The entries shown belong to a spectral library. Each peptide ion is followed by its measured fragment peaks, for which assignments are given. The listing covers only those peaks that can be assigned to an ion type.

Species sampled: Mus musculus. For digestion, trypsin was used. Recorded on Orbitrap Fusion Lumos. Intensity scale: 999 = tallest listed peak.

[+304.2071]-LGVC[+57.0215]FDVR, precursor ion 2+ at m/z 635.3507
112.09 15 imm(R-NH3)
120.08 48 imm(F)
158.09 43 y1-NH3
175.12 247 y1
257.16 79 y2-NH3
274.19 999 y2
305.21 166 whole tag
317.13 34 int GVC[+57.0215]
390.30 51 a1
418.30 103 b1
423.13 84 int C[+57.0215]FD
475.32 93 b2
522.20 16 int VC[+57.0215]FD
546.39 41 a3
574.39 95 b3
696.31 21 y5
734.42 49 b4
835.38 15 y7-NH3
852.40 62 y7
996.51 127 b6
Estimated probability: 99%

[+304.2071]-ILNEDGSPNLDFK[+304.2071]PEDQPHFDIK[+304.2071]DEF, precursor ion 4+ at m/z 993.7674
110.07 163 imm(H)
120.08 69 imm(F)
207.12 146 int PH-CO
212.10 320 int PN
228.13 76 int LN
235.12 259 int PH
244.09 58 int NE
305.21 724 whole tag
325.19 55 int PNL
342.13 75 int PED
390.30 488 a1
400.16 83 int HFD
418.30 999 b1
440.21 208 int PNLD
470.19 97 int PEDQ
497.21 179 int PHFD
531.38 458 b2
580.38 88 int FK[+304.2071]
587.28 55 int PNLDF
645.42 436 b3
661.42 53 int DIK[+304.2071]
695.40 129 int DFK[+304.2071]
774.47 176 b4
808.49 90 int LDFK[+304.2071]
842.46 231 y4
889.49 443 b5
946.51 294 b6
955.54 195 y5
1005.55 250 a7
1015.53 211 b7-H2O
1019.58 194 int PNLDFK[+304.2071]
1033.55 611 b7
1052.55 89 y6-H2O
1070.57 313 y6
1217.64 332 y7
1244.64 95 b9
1354.69 210 y8
1451.74 357 y9
1472.75 94 b11
1562.78 51 y10-NH3
2052.12 263 b13
2939.49 82 y19
Estimated probability: 99%

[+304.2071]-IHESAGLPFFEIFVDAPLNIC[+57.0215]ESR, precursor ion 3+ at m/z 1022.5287
110.07 119 imm(H)
120.08 250 imm(F)
169.10 37 int AP
175.12 146 y1
183.15 83 int LP-CO
211.14 70 int LP
217.13 162 int PF-CO
243.13 30 int EI
245.13 171 int PF
249.12 33 int FE-CO
262.15 73 y2
277.12 75 int FE
305.21 205 whole tag
325.19 126 int PLN
390.30 108 a1
392.20 106 int PFF
418.30 245 b1
521.24 161 int PFFE
555.36 161 b2
684.40 205 b3
753.42 53 b4-H2O
771.43 188 b4
778.35 42 y6
824.46 82 b5-H2O
842.47 127 b5
881.48 78 b6-H2O
899.49 999 b6
984.58 176 a7
988.48 325 y8
1012.57 653 b7
1059.52 429 y9
1109.62 94 b8
1174.55 227 y10
1228.70 75 a9
1256.69 57 b9
1273.62 96 y11
1403.76 52 b10
1420.68 158 y12
Estimated probability: 99%